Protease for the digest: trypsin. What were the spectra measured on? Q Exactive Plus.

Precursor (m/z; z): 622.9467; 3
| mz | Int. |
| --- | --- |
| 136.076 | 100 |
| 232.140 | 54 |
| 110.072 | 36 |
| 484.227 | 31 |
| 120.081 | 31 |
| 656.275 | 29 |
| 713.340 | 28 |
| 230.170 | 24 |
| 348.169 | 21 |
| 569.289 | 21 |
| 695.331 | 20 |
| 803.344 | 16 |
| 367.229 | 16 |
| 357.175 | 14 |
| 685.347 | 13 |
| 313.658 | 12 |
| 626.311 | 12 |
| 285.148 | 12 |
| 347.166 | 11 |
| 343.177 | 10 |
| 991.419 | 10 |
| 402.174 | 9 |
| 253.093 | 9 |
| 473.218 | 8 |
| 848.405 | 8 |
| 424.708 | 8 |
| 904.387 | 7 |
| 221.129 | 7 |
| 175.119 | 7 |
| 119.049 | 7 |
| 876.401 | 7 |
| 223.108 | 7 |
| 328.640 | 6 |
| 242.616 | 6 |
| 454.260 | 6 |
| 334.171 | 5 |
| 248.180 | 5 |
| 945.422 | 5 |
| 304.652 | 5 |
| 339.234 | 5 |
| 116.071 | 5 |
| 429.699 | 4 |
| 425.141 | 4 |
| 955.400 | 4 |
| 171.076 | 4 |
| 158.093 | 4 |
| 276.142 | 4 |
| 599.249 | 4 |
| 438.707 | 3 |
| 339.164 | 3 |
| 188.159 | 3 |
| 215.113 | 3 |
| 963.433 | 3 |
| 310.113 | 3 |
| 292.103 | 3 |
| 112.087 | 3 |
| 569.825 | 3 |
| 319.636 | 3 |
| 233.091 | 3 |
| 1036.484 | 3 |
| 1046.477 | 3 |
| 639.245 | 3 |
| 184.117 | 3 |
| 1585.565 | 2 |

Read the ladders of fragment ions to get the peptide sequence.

The precursor at m/z 622.9467 with charge 3+ has a neutral mass of 1865.818 Da.

Starting from water plus a proton (19.018), the y series reads from the C-terminus:
y1 175.119: +156.101 = R
y2 232.140: +57.021 = G
y3 347.166: +115.026 = D
y4 484.227: +137.061 = H
y5 599.249: +115.022 = D
y6 656.275: +57.026 = G
y7 803.344: +147.069 = F
y8 904.387: +101.043 = T
y9 991.419: +87.032 = S
Delta mass, final y ion to intact peptide (MH+): 875.41 = an unread stretch

The b-ion series, read from the N-terminus, with a start of 1.007 (one proton):
b1 367.229: +366.222 = H with the terminal +229.16
b2 454.260: +87.031 = S
b3 569.289: +115.029 = D
b4 626.311: +57.022 = G
b5 713.340: +87.029 = S
b6 876.401: +163.061 = Y
b7 963.433: +87.032 = S

The sequence assigned to this spectrum is [+229.1629]-HSDGSYSTFGDHDGR, and its computed mass is 1865.813 Da.

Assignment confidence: 99%
Peak identities:
y1	175.119
y2	232.140
y3	347.166
y4	484.227
y4++	242.616
y5	599.249
y6	656.275
y6++	328.640
y7	803.344
y7++	402.174
y8	904.387
y9	991.419
b1	367.229
b1++	184.117
b2	454.260
b3	569.289
b3++	285.148
b4	626.311
b4++	313.658
b5	713.340
b5++	357.175
b6	876.401
b6++	438.707
b7	963.433
y1-NH3	158.093
y2-NH3	215.113
y6-NH3	639.245
y6-H2O++	319.636
b3-H2O++	276.142
b4-H2O++	304.652
b5-H2O	695.331
b5-H2O++	348.169
b6-H2O++	429.699
b7-H2O	945.422
b7-H2O++	473.218
b8-H2O	1046.477
a1	339.234
a5	685.347
a6	848.405
internal DH	253.093
internal GDH	310.113
internal GDHD	425.141
Imm-H	110.072
Imm-R-NH3	112.087
Imm-F	120.081
Imm-Y	136.076
tag ion	230.170